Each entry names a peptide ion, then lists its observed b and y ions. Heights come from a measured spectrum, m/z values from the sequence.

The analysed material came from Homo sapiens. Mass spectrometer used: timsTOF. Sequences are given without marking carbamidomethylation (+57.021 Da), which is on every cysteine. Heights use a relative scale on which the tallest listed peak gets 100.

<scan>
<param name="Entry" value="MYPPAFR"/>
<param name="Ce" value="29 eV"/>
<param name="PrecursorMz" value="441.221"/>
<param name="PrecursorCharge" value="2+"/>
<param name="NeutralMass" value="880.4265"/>
<mzs>295.111 393.224 490.277 587.330 750.393</mzs>
<intensities>25.2 21.1 77.2 100.0 17.1</intensities>
<annotation>"b2" "y3" "y4" "y5" "y6"</annotation>
</scan>

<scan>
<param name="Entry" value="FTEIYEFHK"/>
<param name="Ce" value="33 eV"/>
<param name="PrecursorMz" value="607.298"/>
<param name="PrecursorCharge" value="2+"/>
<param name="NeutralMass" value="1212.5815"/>
<mzs>249.123 284.172 378.166 431.240 491.250 560.283 654.313 723.346 783.356 836.430 965.473 1066.520 1067.483</mzs>
<intensities>8.4 30.3 21.8 11.9 13.8 29.9 10.1 100.0 5.1 36.4 48.0 30.5 7.9</intensities>
<annotation>"b2" "y2" "b3" "y3" "b4" "y4" "b5" "y5" "b6" "y6" "y7" "y8" "b8"</annotation>
</scan>

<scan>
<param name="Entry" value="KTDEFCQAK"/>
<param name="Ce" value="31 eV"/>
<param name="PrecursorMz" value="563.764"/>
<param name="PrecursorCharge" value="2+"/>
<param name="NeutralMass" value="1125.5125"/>
<mzs>218.150 230.150 345.177 474.219 506.239 621.288 653.308 781.319 782.350 897.377 909.377 980.414 998.425</mzs>
<intensities>26.5 74.1 34.6 70.3 37.8 42.2 48.1 27.0 40.6 100.0 43.2 23.2 59.5</intensities>
<annotation>"y2" "b2" "b3" "b4" "y4" "b5" "y5" "b6" "y6" "y7" "b7" "b8" "y8"</annotation>
</scan>

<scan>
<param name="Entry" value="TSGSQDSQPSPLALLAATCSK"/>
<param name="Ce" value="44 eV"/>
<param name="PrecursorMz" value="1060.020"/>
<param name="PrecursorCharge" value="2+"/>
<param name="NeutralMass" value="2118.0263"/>
<mzs>333.140 576.226 637.297 791.317 863.466 888.369 1144.639 1328.724 1369.659 1658.842</mzs>
<intensities>70.3 62.8 33.1 71.6 100.0 53.4 41.9 27.0 29.1 32.4</intensities>
<annotation>"b4" "b6" "y6" "b8" "y8" "b9" "y11" "y13" "b14" "y16"</annotation>
</scan>

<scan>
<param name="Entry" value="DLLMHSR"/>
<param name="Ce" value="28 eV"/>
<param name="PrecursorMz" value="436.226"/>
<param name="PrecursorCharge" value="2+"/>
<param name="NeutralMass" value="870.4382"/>
<mzs>229.118 262.151 342.202 399.210 530.250 610.302 643.334 756.419</mzs>
<intensities>39.9 38.0 41.5 46.3 100.0 22.0 95.2 14.1</intensities>
<annotation>"b2" "y2" "b3" "y3" "y4" "b5" "y5" "y6"</annotation>
</scan>

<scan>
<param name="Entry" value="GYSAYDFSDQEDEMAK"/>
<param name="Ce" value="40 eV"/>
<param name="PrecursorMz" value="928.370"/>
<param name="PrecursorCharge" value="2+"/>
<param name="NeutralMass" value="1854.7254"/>
<mzs>308.124 542.225 722.303 804.320 850.361 965.388 1052.420 1314.515 1477.579 1548.616</mzs>
<intensities>62.3 100.0 25.5 31.6 65.3 62.3 40.8 89.8 41.8 63.3</intensities>
<annotation>"b3" "b5" "y6" "b7" "y7" "y8" "y9" "y11" "y12" "y13"</annotation>
</scan>

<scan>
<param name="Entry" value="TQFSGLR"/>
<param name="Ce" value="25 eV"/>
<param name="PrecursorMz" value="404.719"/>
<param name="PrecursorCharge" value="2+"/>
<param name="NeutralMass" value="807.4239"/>
<mzs>230.114 288.203 345.224 432.257 579.325 634.320 707.383</mzs>
<intensities>27.0 18.4 38.2 46.8 100.0 21.8 44.4</intensities>
<annotation>"b2" "y2" "y3" "y4" "y5" "b6" "y6"</annotation>
</scan>

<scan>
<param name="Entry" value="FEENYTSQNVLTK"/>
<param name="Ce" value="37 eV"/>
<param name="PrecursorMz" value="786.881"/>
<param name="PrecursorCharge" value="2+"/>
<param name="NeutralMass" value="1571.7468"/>
<mzs>248.160 277.118 361.245 406.161 460.313 520.204 574.356 683.267 702.414 784.315 789.446 890.494 1053.557 1167.600 1296.643</mzs>
<intensities>28.9 62.3 41.5 44.7 28.3 27.1 41.5 25.8 84.9 57.9 43.4 100.0 24.5 72.3 20.1</intensities>
<annotation>"y2" "b2" "y3" "b3" "y4" "b4" "y5" "b5" "y6" "b6" "y7" "y8" "y9" "y10" "y11"</annotation>
</scan>

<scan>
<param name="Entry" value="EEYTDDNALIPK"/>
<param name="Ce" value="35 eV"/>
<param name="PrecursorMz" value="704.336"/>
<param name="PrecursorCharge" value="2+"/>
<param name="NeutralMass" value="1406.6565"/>
<mzs>244.166 259.092 470.334 770.441 885.468 938.337 986.515 1149.579</mzs>
<intensities>83.7 100.0 73.5 61.5 94.0 73.5 35.9 72.7</intensities>
<annotation>"y2" "b2" "y4" "y7" "y8" "b8" "y9" "y10"</annotation>
</scan>

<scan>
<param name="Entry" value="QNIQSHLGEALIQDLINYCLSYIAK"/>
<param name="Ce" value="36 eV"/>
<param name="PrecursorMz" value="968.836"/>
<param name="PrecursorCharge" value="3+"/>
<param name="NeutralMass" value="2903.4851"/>
<mzs>494.297 539.767 571.283 581.329 596.309 622.821 694.413 716.881 774.394 854.444 878.448 887.478 944.500 1017.507 1026.031 1131.550 1162.589 1244.634 1344.178 1357.718</mzs>
<intensities>15.1 86.1 30.9 77.6 100.0 41.8 23.6 68.5 54.5 26.0 54.5 27.9 61.8 33.3 50.9 40.6 38.2 26.7 45.5 46.1</intensities>
<annotation>"y4" "b10 2+" "b5" "y5" "b11 2+" "y10 2+" "y6" "b13 2+" "b14 2+" "y7" "b8" "b16 2+" "b17 2+" "y8" "b18 2+" "y9" "b20 2+" "y10" "b23 2+" "y11"</annotation>
</scan>

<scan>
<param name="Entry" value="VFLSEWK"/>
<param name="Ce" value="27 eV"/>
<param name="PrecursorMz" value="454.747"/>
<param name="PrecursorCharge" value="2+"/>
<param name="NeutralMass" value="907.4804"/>
<mzs>333.192 462.235 549.267 576.303 662.351 762.382 809.419</mzs>
<intensities>46.0 31.0 39.3 24.3 100.0 19.7 34.7</intensities>
<annotation>"y2" "y3" "y4" "b5" "y5" "b6" "y6"</annotation>
</scan>

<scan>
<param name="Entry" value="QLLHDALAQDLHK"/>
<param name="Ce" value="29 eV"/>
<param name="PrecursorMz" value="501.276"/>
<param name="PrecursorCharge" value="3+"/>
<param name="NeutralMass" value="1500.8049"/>
<mzs>284.172 304.164 320.674 339.682 356.193 396.224 397.256 412.735 505.767 512.283 574.296 607.320 630.838 640.341 678.357 687.380 711.378 791.441 824.462 862.478 895.500 1010.527 1105.564</mzs>
<intensities>29.1 52.7 43.8 56.6 82.8 57.6 26.6 66.0 15.3 22.7 35.5 20.7 44.8 34.0 36.0 23.6 24.6 100.0 44.3 22.7 29.6 22.7 36.9</intensities>
<annotation>"y2" "b5 2+" "y5 2+" "b6 2+" "y6 2+" "b7 2+" "y3" "y7 2+" "y9 2+" "y4" "y10 2+" "b5" "y11 2+" "y5" "b6" "y12 2+" "y6" "b7" "y7" "b8" "y8" "y9" "b10"</annotation>
</scan>